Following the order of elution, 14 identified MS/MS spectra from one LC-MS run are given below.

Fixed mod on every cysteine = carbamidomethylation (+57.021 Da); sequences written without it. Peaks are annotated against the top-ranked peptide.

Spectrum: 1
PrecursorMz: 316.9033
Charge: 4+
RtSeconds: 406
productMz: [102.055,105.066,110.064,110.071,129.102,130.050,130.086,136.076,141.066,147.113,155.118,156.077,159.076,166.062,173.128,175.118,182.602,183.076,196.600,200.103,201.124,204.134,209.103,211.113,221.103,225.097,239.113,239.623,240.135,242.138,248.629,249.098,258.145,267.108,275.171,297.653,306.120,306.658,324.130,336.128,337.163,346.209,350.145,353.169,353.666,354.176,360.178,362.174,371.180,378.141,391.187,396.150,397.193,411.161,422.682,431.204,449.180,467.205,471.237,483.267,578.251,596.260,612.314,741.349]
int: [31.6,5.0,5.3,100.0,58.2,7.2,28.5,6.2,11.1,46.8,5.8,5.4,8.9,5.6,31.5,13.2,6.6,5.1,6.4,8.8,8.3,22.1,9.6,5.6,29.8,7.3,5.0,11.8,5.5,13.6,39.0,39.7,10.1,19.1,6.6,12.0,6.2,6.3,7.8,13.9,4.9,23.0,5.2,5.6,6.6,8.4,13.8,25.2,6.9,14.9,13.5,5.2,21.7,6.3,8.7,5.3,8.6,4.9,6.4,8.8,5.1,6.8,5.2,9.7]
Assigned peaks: 147.11 = y1, 275.17 = y2, 346.21 = y3, 483.27 = y4, 242.14 = y4^2, 612.31 = y5, 306.66 = y5^2, 741.35 = y6, 371.18 = y6^2, 471.24 = y8^2, 360.18 = y9^3, 324.13 = b3, 411.16 = b4, 129.10 = y1-H2O, 130.09 = y1-NH3, 258.15 = y2-NH3, 297.65 = y5-H2O^2, 362.17 = y6-H2O^2, 306.12 = b3-H2O, 159.08 = a2, 337.16 = int HAQ, 378.14 = int EEH-H2O, 396.15 = int EEH, 102.06 = imm. E, 110.07 = imm. H
Candidate peptides: {"GEHSLEEHAQK": "99%"}
Precursor mass error: -0.2 ppm | Backbone bonds with an ion: 9 of 10

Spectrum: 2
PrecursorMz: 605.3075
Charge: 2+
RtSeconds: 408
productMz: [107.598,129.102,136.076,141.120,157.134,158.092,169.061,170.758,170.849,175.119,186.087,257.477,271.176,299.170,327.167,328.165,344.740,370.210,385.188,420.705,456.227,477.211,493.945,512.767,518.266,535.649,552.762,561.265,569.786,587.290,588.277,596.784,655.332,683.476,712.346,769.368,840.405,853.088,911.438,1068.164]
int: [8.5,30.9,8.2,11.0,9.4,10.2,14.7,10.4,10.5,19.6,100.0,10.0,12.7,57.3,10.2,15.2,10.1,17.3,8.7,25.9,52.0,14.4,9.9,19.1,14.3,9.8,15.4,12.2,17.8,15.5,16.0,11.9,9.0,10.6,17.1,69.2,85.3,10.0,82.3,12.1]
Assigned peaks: 175.12 = y1, 518.27 = y4, 655.33 = y5, 712.35 = y6, 769.37 = y7, 385.19 = y7^2, 840.41 = y8, 420.71 = y8^2, 911.44 = y9, 456.23 = y9^2, 512.77 = y10^2, 569.79 = y11^2, 186.09 = b2, 299.17 = b3, 370.21 = b4, 561.27 = y11-NH3^2, 169.06 = b2-NH3, 158.09 = a2, 271.18 = a3, 596.78 = parent-NH3^2
Candidate peptides: {"ANIAAGGHSQQR": "99%"}
Precursor mass error: -0.5 ppm | Backbone bonds with an ion: 9 of 11

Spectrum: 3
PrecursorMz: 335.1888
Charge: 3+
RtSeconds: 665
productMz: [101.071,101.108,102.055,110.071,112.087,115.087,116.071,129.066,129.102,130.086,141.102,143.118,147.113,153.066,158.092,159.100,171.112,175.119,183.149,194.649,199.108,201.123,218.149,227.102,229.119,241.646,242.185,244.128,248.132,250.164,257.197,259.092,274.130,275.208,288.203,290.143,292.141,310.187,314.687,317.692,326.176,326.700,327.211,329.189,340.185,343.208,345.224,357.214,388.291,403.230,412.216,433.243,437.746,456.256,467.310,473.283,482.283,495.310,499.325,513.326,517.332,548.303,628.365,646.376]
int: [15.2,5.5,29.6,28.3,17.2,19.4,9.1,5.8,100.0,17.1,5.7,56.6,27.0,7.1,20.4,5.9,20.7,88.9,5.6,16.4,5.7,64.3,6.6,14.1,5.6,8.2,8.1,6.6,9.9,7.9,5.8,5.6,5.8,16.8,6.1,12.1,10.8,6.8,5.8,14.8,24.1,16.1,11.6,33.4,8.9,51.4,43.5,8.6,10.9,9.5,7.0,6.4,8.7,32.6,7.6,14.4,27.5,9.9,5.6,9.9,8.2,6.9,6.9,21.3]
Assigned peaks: 175.12 = y1, 288.20 = y2, 345.22 = y3, 473.28 = y4, 158.09 = y1-NH3, 327.21 = y3-H2O, 456.26 = y4-NH3, 326.18 = b3-NH3, 412.22 = b4-H2O, 101.11 = a1, 329.19 = parent-H2O^3, 101.07 = imm. Q, 112.09 = imm. R-NH3
Candidate peptides: {"KVDSTQGLR": "99%"}
Precursor mass error: -1.2 ppm | Backbone bonds with an ion: 4 of 8

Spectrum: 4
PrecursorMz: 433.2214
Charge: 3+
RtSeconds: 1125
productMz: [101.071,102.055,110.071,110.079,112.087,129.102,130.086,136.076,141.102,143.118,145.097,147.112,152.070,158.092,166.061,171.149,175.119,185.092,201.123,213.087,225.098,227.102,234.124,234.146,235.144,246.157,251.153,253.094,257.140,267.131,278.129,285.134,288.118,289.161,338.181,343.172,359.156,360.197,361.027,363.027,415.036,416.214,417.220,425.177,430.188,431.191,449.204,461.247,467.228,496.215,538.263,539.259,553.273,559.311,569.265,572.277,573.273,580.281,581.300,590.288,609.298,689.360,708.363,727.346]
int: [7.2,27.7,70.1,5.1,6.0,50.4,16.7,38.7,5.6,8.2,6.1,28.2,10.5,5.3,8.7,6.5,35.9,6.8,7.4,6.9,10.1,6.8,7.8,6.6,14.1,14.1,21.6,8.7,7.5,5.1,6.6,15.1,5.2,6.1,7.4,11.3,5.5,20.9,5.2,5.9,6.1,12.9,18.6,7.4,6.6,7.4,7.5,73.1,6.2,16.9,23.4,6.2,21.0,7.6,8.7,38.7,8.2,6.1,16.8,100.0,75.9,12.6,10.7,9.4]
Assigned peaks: 175.12 = y1, 246.16 = y2, 360.20 = y3, 461.25 = y4, 590.29 = y5, 689.36 = y6, 416.21 = y8^2, 251.15 = b2, 338.18 = b3, 467.23 = b4, 538.26 = b5, 609.30 = b6, 708.36 = b7, 158.09 = y1-NH3, 343.17 = y3-NH3, 572.28 = y5-H2O, 573.27 = y5-NH3, 553.27 = b11-H2O^2, 581.30 = a6, 225.10 = int HS, 288.12 = int SEA, 359.16 = int SEAA, 425.18 = int HSEA, 102.06 = imm. E, 110.07 = imm. H, 112.09 = imm. R-NH3
Candidate peptides: {"IHSEAAVETNAR": "99%"}
Precursor mass error: +0.1 ppm | Backbone bonds with an ion: 10 of 11

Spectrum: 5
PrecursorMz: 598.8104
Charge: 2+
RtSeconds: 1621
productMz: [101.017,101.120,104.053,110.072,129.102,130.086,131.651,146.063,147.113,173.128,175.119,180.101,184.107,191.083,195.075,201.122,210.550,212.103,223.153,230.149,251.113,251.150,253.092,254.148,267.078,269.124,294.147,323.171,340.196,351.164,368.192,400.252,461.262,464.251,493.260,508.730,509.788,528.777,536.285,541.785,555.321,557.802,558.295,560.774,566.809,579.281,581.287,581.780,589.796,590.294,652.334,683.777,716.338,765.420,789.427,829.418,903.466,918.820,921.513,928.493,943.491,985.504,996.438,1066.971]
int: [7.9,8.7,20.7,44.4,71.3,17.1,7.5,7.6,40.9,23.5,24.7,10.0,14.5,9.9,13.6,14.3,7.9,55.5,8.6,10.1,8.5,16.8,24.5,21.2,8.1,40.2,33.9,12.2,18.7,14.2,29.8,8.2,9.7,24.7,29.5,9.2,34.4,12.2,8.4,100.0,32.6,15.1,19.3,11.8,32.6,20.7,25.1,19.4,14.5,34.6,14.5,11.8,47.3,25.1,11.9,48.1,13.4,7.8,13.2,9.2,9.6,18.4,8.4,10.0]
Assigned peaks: 147.11 = y1, 294.15 = y2, 464.25 = y4, 579.28 = y5, 716.34 = y6, 829.42 = y7, 928.49 = y8, 985.50 = y9, 493.26 = y9^2, 541.79 = y10^2, 212.10 = b2, 269.12 = b3, 368.19 = b4, 903.47 = b9, 129.10 = y1-H2O, 130.09 = y1-NH3, 230.15 = y2-CH4SO, 400.25 = y4-CH4SO, 765.42 = y7-CH4SO, 921.51 = y9-CH4SO, 461.26 = y9-CH4SO^2, 509.79 = y10-CH4SO^2, 195.08 = b2-NH3, 251.11 = b3-H2O, 351.16 = b4-NH3, 184.11 = a2, 340.20 = a4, 566.81 = parent-CH4SO^2, 589.80 = parent-H2O^2, 590.29 = parent-NH3^2, 223.15 = int IH-CO, 251.15 = int IH, 253.09 = int HD, 254.15 = int PGV, 104.05 = imm. M, 110.07 = imm. H
Candidate peptides: {"NPGVIHDAVM[Oxidation]K": "99%"}
Precursor mass error: +3.6 ppm | Backbone bonds with an ion: 9 of 10

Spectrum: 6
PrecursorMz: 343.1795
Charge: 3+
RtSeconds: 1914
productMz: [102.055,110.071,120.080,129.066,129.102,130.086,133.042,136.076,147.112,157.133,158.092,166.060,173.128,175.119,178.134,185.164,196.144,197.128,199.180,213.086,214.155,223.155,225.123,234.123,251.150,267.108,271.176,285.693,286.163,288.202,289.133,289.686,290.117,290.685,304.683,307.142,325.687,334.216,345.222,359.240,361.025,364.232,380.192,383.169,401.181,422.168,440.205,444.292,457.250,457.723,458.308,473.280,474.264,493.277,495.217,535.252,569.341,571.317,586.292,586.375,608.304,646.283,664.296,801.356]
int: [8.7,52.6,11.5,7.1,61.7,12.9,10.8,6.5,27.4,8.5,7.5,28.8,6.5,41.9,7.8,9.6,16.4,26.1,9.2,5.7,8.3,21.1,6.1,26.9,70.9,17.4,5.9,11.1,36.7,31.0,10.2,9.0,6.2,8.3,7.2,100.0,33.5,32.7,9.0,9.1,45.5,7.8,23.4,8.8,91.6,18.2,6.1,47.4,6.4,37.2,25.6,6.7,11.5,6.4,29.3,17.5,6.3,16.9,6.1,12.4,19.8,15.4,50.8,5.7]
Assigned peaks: 147.11 = y1, 307.14 = y2, 422.17 = y3, 535.25 = y4, 664.30 = y5, 801.36 = y6, 401.18 = y6^2, 457.72 = y7^2, 364.23 = b3, 493.28 = b4, 129.10 = y1-H2O, 130.09 = y1-NH3, 289.13 = y2-H2O, 290.12 = y2-NH3, 646.28 = y5-H2O, 199.18 = a2, 380.19 = int LHE, 495.22 = int HELD, 102.06 = imm. E, 110.07 = imm. H, 133.04 = imm. C(cam)
Candidate peptides: {"LLHELDCK": "99%"}
Precursor mass error: -0.1 ppm | Backbone bonds with an ion: 7 of 7

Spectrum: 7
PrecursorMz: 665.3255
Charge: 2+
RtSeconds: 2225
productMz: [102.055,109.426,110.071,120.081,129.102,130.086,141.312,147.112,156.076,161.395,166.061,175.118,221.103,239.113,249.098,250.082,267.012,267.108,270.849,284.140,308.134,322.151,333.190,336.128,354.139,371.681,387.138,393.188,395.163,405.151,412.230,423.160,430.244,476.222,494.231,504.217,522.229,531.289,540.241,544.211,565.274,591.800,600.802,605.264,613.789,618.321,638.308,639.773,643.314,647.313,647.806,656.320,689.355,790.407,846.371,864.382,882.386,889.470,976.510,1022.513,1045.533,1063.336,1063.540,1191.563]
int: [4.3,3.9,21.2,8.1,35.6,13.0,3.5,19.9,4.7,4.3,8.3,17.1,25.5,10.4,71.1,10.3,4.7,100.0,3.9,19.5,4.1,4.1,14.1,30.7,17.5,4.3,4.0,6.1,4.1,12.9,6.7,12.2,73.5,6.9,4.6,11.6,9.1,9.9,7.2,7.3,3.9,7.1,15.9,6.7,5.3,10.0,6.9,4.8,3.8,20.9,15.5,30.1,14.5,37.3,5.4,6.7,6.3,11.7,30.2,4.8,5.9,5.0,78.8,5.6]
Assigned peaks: 147.11 = y1, 333.19 = y2, 430.24 = y3, 531.29 = y4, 618.32 = y5, 689.36 = y6, 790.41 = y7, 889.47 = y8, 976.51 = y9, 1063.54 = y10, 600.80 = y11^2, 267.11 = b2, 354.14 = b3, 540.24 = b5, 129.10 = y1-H2O, 130.09 = y1-NH3, 412.23 = y3-H2O, 1045.53 = y10-H2O, 591.80 = y11-H2O^2, 249.10 = b2-H2O, 336.13 = b3-H2O, 423.16 = b4-H2O, 522.23 = b5-H2O, 882.39 = b9-H2O, 102.06 = a1, 239.11 = a2, 656.32 = parent-H2O^2, 284.14 = int PW, 110.07 = imm. H
Candidate peptides: {"EHSSVTASTPWK": "99%"}
Precursor mass error: +0.3 ppm | Backbone bonds with an ion: 11 of 11

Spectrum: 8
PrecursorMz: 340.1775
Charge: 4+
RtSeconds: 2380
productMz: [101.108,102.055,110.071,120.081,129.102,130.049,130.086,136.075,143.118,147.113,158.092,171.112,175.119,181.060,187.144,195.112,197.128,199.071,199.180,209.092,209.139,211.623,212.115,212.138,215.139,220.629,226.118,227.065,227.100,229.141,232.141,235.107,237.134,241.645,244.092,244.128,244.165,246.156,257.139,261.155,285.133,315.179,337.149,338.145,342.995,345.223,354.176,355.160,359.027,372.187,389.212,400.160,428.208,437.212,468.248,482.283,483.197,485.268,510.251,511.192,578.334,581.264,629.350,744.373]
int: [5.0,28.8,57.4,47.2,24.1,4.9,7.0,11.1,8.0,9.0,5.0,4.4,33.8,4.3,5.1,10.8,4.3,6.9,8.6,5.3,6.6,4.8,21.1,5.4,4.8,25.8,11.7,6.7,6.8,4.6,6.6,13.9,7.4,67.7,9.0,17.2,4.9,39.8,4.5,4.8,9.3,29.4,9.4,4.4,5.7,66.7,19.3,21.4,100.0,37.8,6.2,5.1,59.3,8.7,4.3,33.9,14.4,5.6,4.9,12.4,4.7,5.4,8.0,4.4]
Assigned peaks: 175.12 = y1, 246.16 = y2, 345.22 = y3, 482.28 = y4, 241.65 = y4^2, 629.35 = y5, 315.18 = y5^2, 744.37 = y6, 437.21 = y7^2, 244.13 = b2, 372.19 = b3, 485.27 = b4, 158.09 = y1-NH3, 428.21 = y7-H2O^2, 226.12 = b2-H2O, 227.10 = b2-NH3, 354.18 = b3-H2O, 355.16 = b3-NH3, 468.25 = b4-NH3, 101.11 = a1, 143.12 = int VA-CO, 171.11 = int VA, 209.14 = int HV-CO, 237.13 = int HV, 244.09 = int DQ, 257.14 = int FH-CO, 285.13 = int FH, 400.16 = int DFH, 102.06 = imm. E, 110.07 = imm. H, 120.08 = imm. F
Candidate peptides: {"KDQIEDFHVAR": "99%"}
Precursor mass error: +1.7 ppm | Backbone bonds with an ion: 9 of 10

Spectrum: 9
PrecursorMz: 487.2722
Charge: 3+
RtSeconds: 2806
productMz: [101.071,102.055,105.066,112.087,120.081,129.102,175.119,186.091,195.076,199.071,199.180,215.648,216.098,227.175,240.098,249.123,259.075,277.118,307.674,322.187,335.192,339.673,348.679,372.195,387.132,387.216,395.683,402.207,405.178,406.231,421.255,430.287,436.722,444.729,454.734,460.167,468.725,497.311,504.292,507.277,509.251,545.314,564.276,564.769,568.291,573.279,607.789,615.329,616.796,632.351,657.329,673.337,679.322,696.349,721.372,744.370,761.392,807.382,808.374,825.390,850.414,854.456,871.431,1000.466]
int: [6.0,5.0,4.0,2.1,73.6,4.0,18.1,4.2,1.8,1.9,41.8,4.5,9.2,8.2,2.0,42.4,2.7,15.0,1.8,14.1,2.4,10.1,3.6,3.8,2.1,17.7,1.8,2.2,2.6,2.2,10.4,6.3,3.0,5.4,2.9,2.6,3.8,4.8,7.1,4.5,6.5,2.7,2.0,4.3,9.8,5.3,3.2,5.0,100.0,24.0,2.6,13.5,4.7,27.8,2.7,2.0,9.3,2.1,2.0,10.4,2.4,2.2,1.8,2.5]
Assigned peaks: 335.19 = y3, 406.23 = y4, 507.28 = y5, 721.37 = y7, 850.41 = y8, 497.31 = b5, 854.46 = b8, 129.10 = y1-H2O, 105.07 = b2-NH3^2, 102.06 = imm. E
Candidate peptides: {"KPATVIEDVTATSK": "90%"}
Precursor mass error: +1.2 ppm | Backbone bonds with an ion: 7 of 13
Likely also present: FEQM[Oxidation]VFR (2+), giving 175.12 = y1, 277.12 = b2, 322.19 = y2, 405.18 = b3, 421.26 = y3, 568.29 = y4, 696.35 = y5, 825.39 = y6

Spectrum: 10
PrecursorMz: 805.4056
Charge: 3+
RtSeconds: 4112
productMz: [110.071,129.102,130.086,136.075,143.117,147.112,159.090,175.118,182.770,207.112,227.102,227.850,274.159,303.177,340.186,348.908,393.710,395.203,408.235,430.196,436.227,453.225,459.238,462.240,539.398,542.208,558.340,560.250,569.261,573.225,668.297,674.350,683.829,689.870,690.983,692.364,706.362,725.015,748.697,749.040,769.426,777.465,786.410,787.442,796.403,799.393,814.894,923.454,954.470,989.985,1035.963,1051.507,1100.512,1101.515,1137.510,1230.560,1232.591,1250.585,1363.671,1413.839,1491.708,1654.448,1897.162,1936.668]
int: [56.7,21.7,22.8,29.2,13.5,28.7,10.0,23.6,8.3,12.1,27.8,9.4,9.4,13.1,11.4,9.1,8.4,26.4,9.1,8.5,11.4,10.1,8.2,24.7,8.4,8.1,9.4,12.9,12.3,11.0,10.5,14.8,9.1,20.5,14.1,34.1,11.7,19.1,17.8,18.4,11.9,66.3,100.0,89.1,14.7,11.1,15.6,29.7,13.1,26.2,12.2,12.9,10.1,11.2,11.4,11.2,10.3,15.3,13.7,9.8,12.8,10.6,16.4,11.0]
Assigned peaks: 175.12 = y1, 303.18 = y2, 786.41 = y7, 393.71 = y7^2, 923.45 = y8, 462.24 = y8^2, 1051.51 = y9, 689.87 = y12^2, 989.99 = y17^2, 748.70 = y20^3, 436.23 = b5, 1137.51 = b11, 569.26 = b11^2, 1250.59 = b12, 1363.67 = b13, 1491.71 = b14, 814.89 = b15^2, 453.23 = y8-H2O^2, 560.25 = b11-H2O^2, 1232.59 = b12-H2O, 954.47 = b18-H2O^2, 143.12 = a2, 408.24 = a5, 799.39 = parent-H2O^3, 110.07 = imm. H
Candidate peptides: {"VAAGHEENLDTLLQHPVTGEQR": "90%"}
Precursor mass error: -1.5 ppm | Backbone bonds with an ion: 10 of 21

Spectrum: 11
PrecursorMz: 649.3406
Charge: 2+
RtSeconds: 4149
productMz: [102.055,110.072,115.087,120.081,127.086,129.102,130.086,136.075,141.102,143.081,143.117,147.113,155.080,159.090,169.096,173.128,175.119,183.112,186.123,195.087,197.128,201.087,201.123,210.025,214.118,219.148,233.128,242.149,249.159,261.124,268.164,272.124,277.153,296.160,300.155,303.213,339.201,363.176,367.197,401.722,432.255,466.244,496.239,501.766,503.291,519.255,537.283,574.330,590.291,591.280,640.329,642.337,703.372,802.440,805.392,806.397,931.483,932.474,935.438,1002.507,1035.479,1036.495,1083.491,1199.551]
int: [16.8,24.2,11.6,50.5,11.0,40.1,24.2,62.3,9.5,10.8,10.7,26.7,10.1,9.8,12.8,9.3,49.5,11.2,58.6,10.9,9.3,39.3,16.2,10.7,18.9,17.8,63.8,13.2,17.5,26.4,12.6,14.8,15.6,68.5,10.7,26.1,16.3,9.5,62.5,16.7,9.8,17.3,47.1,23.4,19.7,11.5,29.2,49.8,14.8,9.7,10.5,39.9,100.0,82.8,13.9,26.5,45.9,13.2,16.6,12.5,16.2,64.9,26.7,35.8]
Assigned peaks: 175.12 = y1, 303.21 = y2, 432.26 = y3, 503.29 = y4, 574.33 = y5, 703.37 = y6, 802.44 = y7, 401.72 = y7^2, 931.48 = y8, 466.24 = y8^2, 501.77 = y9^2, 537.28 = y10^2, 296.16 = b3, 367.20 = b4, 496.24 = b5, 197.13 = a2, 268.16 = a3, 339.20 = a4, 640.33 = parent-H2O^2, 115.09 = int AA-CO, 143.08 = int AA, 201.09 = int AE, 272.12 = int AAE, 300.16 = int AEV, 102.06 = imm. E
Candidate peptides: {"[Gln->pyro-Glu]-QLAAEVEAAEKR": "99%"}
Precursor mass error: -0.6 ppm | Backbone bonds with an ion: 10 of 11

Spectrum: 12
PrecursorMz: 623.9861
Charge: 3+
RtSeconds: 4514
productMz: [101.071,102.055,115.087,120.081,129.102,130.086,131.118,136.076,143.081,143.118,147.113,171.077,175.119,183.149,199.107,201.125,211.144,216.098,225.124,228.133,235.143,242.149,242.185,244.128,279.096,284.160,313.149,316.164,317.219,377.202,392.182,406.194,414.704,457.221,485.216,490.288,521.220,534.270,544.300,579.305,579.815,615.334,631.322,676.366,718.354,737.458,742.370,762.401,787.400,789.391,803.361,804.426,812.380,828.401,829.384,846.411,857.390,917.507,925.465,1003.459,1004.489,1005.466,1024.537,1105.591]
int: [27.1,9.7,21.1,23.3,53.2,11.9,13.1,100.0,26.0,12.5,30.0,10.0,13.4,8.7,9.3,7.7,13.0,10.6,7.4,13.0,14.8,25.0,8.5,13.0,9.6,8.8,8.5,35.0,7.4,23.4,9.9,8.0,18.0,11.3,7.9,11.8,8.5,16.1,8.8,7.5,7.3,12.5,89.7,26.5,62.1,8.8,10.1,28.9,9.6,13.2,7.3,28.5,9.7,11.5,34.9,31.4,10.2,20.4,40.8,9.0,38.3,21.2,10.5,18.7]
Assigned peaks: 147.11 = y1, 317.22 = y3, 534.27 = y5, 631.32 = y6, 316.16 = y6^2, 718.35 = y7, 846.41 = y8, 242.19 = b2, 762.40 = b6, 925.47 = b7, 1024.54 = b8, 129.10 = y1-H2O, 130.09 = y1-NH3, 828.40 = y8-H2O, 829.38 = y8-NH3, 414.70 = y8-H2O^2, 216.10 = int QS, 228.13 = int VQ, 244.13 = int KD, 279.10 = int DY, 313.15 = int QSP, 392.18 = int DYL, 406.19 = int YLE, 485.22 = int PGCGI, 521.22 = int DYLE, 101.07 = imm. Q, 102.06 = imm. E, 136.08 = imm. Y
Candidate peptides: {"LKDYLEYVQSPGCGIK": "99%"}
Precursor mass error: +1.2 ppm | Backbone bonds with an ion: 9 of 15

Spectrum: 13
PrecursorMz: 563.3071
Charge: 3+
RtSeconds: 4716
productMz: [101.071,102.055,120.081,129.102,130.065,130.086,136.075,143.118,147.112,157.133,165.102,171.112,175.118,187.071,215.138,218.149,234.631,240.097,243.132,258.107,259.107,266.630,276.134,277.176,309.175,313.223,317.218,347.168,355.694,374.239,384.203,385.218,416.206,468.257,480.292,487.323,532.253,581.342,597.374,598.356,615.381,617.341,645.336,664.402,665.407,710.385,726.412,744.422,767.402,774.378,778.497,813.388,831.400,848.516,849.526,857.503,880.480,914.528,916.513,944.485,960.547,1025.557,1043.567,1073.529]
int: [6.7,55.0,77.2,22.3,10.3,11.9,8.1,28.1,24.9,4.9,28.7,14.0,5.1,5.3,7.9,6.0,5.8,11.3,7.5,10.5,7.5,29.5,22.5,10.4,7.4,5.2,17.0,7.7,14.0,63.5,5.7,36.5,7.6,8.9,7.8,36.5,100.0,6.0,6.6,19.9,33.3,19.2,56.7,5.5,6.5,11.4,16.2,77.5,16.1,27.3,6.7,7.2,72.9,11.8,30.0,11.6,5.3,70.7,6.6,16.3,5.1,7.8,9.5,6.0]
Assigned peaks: 147.11 = y1, 317.22 = y3, 374.24 = y4, 487.32 = y5, 615.38 = y6, 744.42 = y7, 857.50 = y8, 914.53 = y9, 1043.57 = y10, 385.22 = b3, 532.25 = b4, 266.63 = b4^2, 645.34 = b5, 774.38 = b6, 831.40 = b7, 416.21 = b7^2, 944.49 = b8, 1073.53 = b9, 129.10 = y1-H2O, 130.09 = y1-NH3, 598.36 = y6-NH3, 726.41 = y7-H2O, 1025.56 = y10-H2O, 468.26 = b4-CH4SO, 581.34 = b5-CH4SO, 710.39 = b6-CH4SO, 767.40 = b7-CH4SO, 813.39 = b7-H2O, 880.48 = b8-CH4SO, 617.34 = a5, 143.12 = int GL-CO, 171.11 = int GL, 187.07 = int EG, 215.14 = int LE-CO, 240.10 = int EQ-H2O, 243.13 = int LE, 258.11 = int EQ, 101.07 = imm. Q, 102.06 = imm. E
Candidate peptides: {"RIDM[Oxidation]LEGLEQIGGIK": "99%"}
Precursor mass error: +1.2 ppm | Backbone bonds with an ion: 11 of 14

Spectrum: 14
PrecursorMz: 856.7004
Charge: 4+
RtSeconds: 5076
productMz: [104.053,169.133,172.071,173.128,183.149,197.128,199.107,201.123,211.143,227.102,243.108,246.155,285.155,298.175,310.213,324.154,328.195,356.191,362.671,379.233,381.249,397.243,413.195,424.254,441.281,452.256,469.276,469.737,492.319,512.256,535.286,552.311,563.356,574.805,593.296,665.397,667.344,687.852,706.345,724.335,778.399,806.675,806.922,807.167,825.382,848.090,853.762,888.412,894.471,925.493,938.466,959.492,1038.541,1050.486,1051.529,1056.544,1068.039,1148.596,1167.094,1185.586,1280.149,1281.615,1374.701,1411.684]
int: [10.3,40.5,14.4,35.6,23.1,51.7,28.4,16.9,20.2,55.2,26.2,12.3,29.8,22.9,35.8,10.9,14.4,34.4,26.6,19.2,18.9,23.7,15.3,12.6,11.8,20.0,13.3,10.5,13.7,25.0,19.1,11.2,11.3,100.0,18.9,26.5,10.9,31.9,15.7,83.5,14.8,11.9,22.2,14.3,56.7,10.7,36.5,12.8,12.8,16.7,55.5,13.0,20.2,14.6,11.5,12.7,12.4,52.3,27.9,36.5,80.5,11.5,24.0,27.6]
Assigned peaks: 246.16 = y2, 512.26 = y4, 724.34 = y6, 362.67 = y6^2, 825.38 = y7, 413.20 = y7^2, 938.47 = y8, 469.74 = y8^2, 1148.60 = y10, 574.81 = y10^2, 1374.70 = y12, 687.85 = y12^2, 1068.04 = y19^2, 1167.09 = y21^2, 778.40 = y21^3, 1280.15 = y23^2, 853.76 = y23^3, 806.68 = y30^4, 201.12 = b2, 298.18 = b3, 397.24 = b4, 379.23 = b4-H2O, 492.32 = b5-H2O, 563.36 = b6-H2O, 173.13 = a2, 169.13 = int PV-CO, 172.07 = int NG, 183.15 = int LP-CO, 197.13 = int PV, 199.11 = int PT, 211.14 = int LP, 227.10 = int PE, 243.11 = int ANG, 285.16 = int NGI, 310.21 = int LPV, 324.15 = int PEP, 356.19 = int LANG, 381.25 = int PVLA, 552.31 = int PVLANG, 806.92 = y30^4 M+1, 807.17 = y30^4 M+2
Candidate peptides: {"SLPVLANGIPEPTPIHNAVEPEPILTPDHEAR": "90%"}
Precursor mass error: -3.2 ppm | Backbone bonds with an ion: 13 of 31

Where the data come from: Material from Marchantia polymorpha was analysed. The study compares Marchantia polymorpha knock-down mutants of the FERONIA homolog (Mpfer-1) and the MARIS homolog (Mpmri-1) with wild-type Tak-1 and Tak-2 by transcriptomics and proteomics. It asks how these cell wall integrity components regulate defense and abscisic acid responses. Recorded for this sample: run type: fraction series; material: thallus with rhizoids; pooled conditions: Tak-1, Tak-2, Mpfer-1, Mpmri-1; extract: strong cation exchange fractionation; fraction: SCX fraction 8. The proteins had been digested by trypsin. Spectra were acquired by HCD fragmentation; the instrument was Q Exactive Plus.